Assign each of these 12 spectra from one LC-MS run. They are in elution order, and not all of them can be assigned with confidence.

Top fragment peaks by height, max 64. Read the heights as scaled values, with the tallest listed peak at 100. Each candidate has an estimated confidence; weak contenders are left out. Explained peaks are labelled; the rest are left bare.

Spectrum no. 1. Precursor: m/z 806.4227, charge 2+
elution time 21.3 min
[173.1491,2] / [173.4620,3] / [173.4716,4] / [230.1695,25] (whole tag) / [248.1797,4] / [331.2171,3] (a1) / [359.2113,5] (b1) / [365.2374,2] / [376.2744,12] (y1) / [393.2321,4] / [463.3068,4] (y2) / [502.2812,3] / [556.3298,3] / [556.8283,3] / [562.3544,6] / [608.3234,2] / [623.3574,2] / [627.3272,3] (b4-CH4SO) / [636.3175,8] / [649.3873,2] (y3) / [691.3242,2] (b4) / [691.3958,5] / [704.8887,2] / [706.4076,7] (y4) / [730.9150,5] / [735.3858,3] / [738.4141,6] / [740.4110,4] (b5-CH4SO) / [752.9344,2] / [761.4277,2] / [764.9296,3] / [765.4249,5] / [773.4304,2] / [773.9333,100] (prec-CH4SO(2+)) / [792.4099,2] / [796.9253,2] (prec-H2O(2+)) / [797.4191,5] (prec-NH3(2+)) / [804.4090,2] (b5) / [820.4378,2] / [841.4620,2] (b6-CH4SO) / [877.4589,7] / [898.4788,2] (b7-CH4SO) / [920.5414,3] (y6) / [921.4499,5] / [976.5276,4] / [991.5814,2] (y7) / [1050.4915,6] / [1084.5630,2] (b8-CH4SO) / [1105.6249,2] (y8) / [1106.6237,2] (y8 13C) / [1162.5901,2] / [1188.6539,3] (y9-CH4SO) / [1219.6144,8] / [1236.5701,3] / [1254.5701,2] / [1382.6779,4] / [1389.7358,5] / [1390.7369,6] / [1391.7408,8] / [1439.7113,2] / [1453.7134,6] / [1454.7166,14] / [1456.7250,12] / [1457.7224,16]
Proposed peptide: [TMT6plex]-EM[Oxidation]NALTGWSK[TMT6plex] with an M+1 precursor
Confidence in the match: 65%
Also possible: [TMT6plex]-EM[Oxidation]N[Deamidated]ALTGWSK[TMT6plex] (20%)
The 1 Da shift has two readings: isotope or deamidation.
From protein: MICOS complex subunit MIC60 (CTHT_0073820, G0SHY5) | Organism: Chaetomium thermophilum

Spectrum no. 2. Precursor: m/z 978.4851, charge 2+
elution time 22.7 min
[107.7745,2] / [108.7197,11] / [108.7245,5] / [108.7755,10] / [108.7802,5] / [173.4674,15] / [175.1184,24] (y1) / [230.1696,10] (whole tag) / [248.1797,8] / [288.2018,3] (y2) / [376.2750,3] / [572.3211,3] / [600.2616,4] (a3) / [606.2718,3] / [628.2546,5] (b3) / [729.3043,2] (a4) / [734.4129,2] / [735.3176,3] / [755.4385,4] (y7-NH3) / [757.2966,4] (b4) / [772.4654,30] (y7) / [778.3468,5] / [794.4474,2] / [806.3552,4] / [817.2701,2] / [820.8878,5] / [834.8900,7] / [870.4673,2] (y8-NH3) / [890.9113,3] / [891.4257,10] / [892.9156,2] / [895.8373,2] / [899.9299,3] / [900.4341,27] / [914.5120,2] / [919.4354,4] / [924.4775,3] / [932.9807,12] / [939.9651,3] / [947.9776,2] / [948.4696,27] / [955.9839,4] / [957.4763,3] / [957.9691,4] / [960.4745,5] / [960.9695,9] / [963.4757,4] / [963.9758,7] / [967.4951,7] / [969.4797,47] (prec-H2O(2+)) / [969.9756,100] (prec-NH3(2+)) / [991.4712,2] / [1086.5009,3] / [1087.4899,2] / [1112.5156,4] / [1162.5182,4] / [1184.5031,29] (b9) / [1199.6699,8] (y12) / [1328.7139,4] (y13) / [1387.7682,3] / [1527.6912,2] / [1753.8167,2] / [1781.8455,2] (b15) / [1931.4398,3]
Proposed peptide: [TMT6plex]-SC[Carbamidomethyl]EEAIAGDNSGLLLR with a sodium ion in place of a proton (+21.982 Da); the site is not settled
Confidence in the match: 40%

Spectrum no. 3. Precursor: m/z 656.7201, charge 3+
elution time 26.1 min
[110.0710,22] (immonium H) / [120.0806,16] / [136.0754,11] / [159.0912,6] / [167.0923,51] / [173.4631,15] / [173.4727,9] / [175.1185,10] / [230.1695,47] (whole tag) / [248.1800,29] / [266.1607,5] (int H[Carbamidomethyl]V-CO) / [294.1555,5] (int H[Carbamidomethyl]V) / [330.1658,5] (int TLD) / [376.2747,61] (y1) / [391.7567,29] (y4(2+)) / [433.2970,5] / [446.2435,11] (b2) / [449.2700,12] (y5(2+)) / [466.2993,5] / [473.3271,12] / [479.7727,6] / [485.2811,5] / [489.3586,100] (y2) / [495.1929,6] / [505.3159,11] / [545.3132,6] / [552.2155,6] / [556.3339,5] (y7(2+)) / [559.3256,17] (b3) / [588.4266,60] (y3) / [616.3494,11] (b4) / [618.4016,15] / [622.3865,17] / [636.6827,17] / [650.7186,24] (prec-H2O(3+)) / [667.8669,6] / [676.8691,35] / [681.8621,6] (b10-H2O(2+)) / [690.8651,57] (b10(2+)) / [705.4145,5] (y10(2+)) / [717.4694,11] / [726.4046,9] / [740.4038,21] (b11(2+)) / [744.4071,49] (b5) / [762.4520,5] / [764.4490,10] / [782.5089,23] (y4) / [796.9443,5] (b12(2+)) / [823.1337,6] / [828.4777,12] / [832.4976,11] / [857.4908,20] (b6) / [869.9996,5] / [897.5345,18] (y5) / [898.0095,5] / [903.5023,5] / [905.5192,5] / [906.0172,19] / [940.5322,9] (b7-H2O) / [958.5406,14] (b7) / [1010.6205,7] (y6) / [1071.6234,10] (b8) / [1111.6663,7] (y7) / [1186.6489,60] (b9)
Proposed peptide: [TMT6plex]-SEIGQLTLDH[Carbamidomethyl]VLK[TMT6plex]
Confidence in the match: 90%
Calculated mass: 1967.1457 Da | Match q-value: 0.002 | From protein: Prohibitin-like protein (CTHT_0041710, G0SAB8) | Organism: Chaetomium thermophilum

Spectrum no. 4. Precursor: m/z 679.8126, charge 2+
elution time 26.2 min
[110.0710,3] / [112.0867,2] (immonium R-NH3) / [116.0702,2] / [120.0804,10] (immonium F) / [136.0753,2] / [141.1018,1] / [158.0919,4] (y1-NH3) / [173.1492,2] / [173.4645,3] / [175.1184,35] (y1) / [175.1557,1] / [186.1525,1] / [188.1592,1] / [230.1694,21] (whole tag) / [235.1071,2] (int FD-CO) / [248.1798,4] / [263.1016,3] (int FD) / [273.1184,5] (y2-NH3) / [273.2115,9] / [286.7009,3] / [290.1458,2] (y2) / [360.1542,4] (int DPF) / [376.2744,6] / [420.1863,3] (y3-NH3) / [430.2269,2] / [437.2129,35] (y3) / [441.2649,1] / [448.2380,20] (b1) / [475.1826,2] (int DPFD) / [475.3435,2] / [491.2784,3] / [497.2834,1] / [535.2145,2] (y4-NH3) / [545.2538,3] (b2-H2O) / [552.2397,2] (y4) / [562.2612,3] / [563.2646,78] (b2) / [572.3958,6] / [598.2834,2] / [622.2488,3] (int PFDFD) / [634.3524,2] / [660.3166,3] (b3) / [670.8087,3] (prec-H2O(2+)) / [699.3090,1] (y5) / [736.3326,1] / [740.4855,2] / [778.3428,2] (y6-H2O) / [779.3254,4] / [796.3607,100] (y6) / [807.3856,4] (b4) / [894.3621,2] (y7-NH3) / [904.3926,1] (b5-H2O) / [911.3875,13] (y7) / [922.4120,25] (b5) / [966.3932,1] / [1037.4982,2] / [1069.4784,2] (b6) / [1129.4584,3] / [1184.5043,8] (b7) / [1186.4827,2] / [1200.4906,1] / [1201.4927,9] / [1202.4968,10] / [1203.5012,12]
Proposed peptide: [TMT6plex]-W[Dioxidation]DPFDFDR
Confidence in the match: 90%
Calculated mass: 1357.6142 Da | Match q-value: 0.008 | From protein: homogentisate 1,2-dioxygenase (CTHT_0044520, G0S946) | Organism: Chaetomium thermophilum

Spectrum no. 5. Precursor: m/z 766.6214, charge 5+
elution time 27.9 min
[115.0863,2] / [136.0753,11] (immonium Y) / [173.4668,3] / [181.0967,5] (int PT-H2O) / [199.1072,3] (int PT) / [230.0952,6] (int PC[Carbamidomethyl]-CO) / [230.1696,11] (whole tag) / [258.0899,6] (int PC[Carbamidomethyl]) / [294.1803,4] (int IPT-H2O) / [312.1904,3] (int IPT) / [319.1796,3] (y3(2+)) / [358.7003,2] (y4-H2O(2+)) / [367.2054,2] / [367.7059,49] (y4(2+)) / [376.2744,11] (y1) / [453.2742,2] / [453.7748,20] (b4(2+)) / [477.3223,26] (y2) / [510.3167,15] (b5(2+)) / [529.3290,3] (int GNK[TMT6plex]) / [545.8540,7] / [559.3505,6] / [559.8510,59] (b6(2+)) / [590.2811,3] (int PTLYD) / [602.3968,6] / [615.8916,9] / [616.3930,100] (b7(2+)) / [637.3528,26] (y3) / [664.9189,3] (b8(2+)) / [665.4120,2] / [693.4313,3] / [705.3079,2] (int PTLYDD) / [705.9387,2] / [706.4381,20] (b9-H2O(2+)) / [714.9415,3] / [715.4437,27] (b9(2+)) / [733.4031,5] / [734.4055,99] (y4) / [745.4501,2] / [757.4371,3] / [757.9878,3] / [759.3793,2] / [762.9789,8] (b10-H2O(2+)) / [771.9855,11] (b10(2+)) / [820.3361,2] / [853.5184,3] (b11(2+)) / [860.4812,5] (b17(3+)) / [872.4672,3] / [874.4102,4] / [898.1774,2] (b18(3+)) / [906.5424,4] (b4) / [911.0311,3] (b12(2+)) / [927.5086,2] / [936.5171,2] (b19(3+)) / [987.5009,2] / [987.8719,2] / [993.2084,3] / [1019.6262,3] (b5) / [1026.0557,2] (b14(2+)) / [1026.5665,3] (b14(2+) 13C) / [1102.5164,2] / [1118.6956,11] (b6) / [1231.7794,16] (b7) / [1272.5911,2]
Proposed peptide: [TMT6plex]-FK[TMT6plex]GDIVIPTLYDDDGNK[TMT6plex]IDTSVPC[Carbamidomethyl]TK[TMT6plex] with an M+1 precursor
Confidence in the match: 85%
Also possible: [TMT6plex]-FK[TMT6plex]GDIVIPTLYDDDGN[Deamidated]K[TMT6plex]IDTSVPC[Carbamidomethyl]TK[TMT6plex] (15%)
The 1 Da shift has two readings: isotope or deamidation.
Calculated mass: 3827.0838 Da | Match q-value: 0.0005 | From protein: Pyruvate carboxylase (CTHT_0073000, G0SHQ5) | Organism: Chaetomium thermophilum

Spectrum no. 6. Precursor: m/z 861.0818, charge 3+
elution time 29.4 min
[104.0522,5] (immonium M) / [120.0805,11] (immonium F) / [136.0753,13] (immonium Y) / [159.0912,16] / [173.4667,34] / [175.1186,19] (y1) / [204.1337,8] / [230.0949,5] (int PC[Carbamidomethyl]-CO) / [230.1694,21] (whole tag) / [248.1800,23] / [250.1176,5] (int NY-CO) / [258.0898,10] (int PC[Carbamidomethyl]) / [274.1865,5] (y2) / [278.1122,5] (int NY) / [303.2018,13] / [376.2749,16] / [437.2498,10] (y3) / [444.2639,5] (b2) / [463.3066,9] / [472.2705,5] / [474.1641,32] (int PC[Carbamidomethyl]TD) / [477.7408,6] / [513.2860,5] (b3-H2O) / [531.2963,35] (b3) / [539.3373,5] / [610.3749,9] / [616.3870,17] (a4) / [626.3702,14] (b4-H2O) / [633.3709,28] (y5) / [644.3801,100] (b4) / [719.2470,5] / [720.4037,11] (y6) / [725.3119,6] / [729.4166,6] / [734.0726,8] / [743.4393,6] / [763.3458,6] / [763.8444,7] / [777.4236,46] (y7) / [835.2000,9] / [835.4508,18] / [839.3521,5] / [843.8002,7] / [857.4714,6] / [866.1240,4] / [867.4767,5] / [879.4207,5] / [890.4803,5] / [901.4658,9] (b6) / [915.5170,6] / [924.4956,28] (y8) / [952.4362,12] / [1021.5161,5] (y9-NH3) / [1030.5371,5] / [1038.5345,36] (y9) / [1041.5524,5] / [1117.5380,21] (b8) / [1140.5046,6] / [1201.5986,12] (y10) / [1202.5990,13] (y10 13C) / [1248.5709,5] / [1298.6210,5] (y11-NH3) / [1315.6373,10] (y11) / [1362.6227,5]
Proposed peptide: [TMT6plex]-DVSLPC[Carbamidomethyl]TDM[Oxidation]NYNFGSPVYVR with an M+2 precursor
Confidence in the match: 90%
Calculated mass: 2578.2035 Da | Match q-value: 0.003 | From protein: Zn(2)-C6 fungal-type domain-containing protein (CTHT_0031690, G0S4N9) | Organism: Chaetomium thermophilum

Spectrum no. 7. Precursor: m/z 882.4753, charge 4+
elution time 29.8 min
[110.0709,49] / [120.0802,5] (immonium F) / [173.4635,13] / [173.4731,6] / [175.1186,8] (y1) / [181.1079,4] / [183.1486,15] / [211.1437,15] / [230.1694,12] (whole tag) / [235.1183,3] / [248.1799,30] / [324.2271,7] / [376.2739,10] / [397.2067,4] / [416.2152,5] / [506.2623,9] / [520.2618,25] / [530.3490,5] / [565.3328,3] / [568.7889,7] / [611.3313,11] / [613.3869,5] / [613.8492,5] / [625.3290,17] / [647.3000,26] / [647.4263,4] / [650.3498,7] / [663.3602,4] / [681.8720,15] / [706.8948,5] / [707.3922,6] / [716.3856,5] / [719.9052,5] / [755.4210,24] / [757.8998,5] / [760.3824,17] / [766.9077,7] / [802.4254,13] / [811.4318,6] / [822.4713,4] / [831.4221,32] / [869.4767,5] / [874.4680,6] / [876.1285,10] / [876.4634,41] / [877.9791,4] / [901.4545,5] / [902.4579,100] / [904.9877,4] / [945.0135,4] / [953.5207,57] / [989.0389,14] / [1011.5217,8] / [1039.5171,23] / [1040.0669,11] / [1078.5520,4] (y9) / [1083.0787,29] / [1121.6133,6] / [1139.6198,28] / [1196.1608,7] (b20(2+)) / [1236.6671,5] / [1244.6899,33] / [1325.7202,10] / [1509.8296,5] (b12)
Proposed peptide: [TMT6plex]-TGTTSYVLNVPFLEGPRTVEGVEYGEVQVR with an M+1 precursor
Confidence in the match: 35%
Also possible: [TMT6plex]-IYC[Carbamidomethyl]K[TMT6plex]GADTVILERLNDQNPHVDQTLR (20%)
More than one peptide fits the precursor and some of the fragments.

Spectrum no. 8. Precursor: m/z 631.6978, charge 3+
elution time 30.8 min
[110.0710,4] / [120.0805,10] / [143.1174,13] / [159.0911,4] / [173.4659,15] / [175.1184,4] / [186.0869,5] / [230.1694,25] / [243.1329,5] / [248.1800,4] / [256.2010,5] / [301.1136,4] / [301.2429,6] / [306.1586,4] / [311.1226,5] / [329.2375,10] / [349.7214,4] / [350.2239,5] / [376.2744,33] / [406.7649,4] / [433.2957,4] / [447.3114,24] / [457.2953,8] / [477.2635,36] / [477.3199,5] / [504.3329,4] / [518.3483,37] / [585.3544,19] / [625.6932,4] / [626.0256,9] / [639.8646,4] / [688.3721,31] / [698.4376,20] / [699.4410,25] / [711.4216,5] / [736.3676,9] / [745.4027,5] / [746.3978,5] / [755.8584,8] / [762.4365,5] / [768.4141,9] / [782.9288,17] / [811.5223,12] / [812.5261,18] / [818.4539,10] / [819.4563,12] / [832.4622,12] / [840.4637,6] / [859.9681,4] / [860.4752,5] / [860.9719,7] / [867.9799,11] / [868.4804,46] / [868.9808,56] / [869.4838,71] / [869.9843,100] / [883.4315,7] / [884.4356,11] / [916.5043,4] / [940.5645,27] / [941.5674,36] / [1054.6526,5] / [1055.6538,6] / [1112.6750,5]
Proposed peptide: no reliable match

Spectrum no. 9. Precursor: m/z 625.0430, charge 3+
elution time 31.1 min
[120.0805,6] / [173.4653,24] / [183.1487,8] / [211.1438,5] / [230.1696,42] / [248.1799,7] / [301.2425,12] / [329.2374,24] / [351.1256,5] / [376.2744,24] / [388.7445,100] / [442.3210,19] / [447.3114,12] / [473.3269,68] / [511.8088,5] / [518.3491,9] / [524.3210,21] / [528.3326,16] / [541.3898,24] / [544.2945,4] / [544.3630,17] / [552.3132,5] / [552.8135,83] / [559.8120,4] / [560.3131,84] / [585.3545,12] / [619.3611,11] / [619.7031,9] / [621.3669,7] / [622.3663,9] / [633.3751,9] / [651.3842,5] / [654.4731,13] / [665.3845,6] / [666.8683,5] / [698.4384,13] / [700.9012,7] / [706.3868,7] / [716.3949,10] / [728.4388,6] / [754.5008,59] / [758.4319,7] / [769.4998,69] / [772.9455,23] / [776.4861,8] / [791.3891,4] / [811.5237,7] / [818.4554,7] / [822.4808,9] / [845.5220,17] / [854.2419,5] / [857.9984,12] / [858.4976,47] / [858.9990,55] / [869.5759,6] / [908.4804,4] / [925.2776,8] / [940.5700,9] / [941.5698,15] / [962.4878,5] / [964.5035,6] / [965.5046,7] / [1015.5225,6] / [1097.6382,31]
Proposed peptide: not identified

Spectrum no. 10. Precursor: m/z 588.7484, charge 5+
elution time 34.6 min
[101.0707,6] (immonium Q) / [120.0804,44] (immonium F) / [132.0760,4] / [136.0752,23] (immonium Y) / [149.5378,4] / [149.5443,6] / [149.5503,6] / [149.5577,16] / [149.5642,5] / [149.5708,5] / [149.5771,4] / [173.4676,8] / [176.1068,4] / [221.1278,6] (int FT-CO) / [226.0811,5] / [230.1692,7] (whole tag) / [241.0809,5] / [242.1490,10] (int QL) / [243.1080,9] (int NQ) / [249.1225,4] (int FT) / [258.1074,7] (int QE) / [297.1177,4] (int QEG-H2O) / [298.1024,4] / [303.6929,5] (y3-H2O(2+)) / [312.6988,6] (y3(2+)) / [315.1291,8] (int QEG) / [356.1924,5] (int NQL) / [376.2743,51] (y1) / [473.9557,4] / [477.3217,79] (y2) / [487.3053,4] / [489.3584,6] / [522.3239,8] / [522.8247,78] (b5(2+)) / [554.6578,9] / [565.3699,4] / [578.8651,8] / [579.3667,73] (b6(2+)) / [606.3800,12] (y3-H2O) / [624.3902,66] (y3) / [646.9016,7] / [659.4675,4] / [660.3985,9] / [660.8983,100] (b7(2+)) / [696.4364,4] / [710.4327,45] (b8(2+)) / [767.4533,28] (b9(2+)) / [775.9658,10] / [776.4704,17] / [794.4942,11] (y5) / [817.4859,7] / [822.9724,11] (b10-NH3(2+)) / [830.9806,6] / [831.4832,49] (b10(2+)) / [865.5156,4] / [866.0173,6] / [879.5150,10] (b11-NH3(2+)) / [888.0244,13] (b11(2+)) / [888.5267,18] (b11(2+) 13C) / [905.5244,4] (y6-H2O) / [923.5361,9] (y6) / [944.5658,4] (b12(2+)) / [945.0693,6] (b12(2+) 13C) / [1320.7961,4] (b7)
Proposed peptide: [TMT6plex]-K[TMT6plex]TQLDIYVNQLLQEGIFTK[TMT6plex] with an M+1 precursor
Confidence in the match: 98%
Calculated mass: 2937.7148 Da | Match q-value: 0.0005 | From protein: 2-oxoglutarate dehydrogenase, mitochondrial (CTHT_0001270, G0RZ09) | Organism: Chaetomium thermophilum

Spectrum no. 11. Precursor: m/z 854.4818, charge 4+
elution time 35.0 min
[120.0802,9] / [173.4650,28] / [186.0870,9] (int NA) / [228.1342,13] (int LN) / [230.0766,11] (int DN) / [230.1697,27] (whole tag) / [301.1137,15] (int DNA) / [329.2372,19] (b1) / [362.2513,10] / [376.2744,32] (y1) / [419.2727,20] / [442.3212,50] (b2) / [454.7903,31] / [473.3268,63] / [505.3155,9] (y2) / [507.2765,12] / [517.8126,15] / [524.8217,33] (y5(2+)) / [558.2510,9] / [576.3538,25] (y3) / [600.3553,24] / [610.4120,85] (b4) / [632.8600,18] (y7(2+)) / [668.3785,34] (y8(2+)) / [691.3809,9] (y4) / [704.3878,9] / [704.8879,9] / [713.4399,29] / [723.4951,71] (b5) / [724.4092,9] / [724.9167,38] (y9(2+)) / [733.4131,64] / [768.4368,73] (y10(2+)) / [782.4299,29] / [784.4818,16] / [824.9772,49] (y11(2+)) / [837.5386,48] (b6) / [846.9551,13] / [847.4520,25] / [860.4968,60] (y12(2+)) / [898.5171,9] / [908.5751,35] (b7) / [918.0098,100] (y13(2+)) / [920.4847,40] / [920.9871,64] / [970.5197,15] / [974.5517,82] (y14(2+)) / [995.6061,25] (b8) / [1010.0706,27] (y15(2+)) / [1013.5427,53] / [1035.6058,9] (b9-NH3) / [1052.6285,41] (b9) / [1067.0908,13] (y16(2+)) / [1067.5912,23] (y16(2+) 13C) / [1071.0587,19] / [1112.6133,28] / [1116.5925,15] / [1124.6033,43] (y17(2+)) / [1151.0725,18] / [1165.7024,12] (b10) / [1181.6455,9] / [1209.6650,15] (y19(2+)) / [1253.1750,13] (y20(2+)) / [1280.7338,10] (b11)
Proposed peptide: [TMT6plex]-VLPALNASGIDNALDALSLATDK[TMT6plex]DAEK[TMT6plex] with an M+2 precursor
Confidence in the match: 99%
Calculated mass: 3411.9070 Da | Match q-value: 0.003 | From protein: DUF1014-domain-containing protein (CTHT_0033130, G0S5J0) | Organism: Chaetomium thermophilum

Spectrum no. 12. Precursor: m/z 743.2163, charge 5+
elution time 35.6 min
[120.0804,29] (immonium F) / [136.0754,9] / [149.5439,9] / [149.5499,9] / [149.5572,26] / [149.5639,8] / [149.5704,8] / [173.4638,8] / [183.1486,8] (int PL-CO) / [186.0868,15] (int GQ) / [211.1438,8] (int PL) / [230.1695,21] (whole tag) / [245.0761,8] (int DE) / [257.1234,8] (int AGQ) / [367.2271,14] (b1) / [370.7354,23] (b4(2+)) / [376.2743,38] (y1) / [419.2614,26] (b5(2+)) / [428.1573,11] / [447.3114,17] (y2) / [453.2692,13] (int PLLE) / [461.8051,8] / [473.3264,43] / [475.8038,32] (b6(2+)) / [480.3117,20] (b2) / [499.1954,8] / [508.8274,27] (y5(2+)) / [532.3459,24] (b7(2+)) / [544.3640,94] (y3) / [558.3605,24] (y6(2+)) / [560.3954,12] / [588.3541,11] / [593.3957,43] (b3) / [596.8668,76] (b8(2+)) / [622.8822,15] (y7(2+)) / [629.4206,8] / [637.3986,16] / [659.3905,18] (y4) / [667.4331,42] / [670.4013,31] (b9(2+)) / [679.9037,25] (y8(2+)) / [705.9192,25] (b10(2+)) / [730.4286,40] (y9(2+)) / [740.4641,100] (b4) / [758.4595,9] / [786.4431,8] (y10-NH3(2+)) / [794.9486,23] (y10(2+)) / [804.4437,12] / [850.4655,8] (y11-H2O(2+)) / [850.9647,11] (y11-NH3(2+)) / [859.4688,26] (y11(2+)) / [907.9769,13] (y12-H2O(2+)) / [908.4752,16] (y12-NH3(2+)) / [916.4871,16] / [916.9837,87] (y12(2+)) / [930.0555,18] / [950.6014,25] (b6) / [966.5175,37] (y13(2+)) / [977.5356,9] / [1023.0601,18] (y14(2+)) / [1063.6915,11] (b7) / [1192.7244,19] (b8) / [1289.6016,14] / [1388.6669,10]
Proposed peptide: [TMT6plex]-HLLFPLLEFAAGQLVDEETNEVK[TMT6plex]DPAK[TMT6plex] with an M+1 precursor
Confidence in the match: 98%
Calculated mass: 3710.0539 Da | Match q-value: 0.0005 | From protein: Eukaryotic translation initiation factor 3 subunit E (INT6, G0S383) | Organism: Chaetomium thermophilum

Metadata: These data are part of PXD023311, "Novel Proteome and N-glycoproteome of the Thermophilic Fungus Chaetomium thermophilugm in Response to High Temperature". The sample was sourced from Thermochaetoides thermophila. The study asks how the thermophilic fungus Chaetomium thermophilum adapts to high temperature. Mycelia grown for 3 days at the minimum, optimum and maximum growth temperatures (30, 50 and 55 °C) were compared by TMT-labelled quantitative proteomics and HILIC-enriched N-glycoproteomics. Proteins were digested with trypsin. Acquisition details: instrument Q Exactive Plus, fragmentation HCD.